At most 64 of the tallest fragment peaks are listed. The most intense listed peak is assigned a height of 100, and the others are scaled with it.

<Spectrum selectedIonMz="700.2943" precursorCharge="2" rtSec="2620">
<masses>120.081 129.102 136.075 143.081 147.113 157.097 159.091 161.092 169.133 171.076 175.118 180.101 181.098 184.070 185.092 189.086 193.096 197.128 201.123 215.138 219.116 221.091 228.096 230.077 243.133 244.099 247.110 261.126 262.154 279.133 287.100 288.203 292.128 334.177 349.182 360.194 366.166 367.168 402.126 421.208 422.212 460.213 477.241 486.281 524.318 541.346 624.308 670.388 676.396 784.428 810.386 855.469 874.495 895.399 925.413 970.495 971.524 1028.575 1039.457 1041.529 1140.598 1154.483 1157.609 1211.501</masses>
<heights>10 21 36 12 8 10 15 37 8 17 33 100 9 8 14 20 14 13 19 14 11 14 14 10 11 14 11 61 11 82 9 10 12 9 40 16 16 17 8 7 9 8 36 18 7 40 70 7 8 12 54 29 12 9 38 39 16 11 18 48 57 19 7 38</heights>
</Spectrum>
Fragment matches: F immonium = 120.081 | W immonium = 159.091 | a2+ = 161.092 | b2-H2O+ = 171.076 | y1+ = 175.118 | b2+ = 189.086 | b3-H2O+ = 228.096 | y2+ = 262.154 | internal GN[Deamidated]N = 287.100 | y3+ = 349.182 | internal GN[Deamidated]ND = 402.126 | y4-NH3+ = 460.213 | y4+ = 477.241 | y5+ = 624.308 | y6+ = 810.386 | y7+ = 925.413 | y8+ = 1039.457 | y9+ = 1154.483 | y10+ = 1211.501
Top hit: TSGN[Deamidated]NDWFQSSR
Probability: 0.95
PTMs: deamidation on N4; Precursor mass error: -4.3 ppm; Matched intensity: 35%; Bond coverage: 10 of 11; From protein: Adenosine deaminase domain-containing protein 1 (Adad1, Q5SUE7); Residues: 43-54; Neutral mass: 1398.574 Da; Residues whose order the peaks leave open: T1-S2

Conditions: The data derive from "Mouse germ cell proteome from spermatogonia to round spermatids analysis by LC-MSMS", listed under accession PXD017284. Taxon: Mus musculus. Enzyme: trypsin. Fragmentation: HCD; instrument: Q Exactive HF.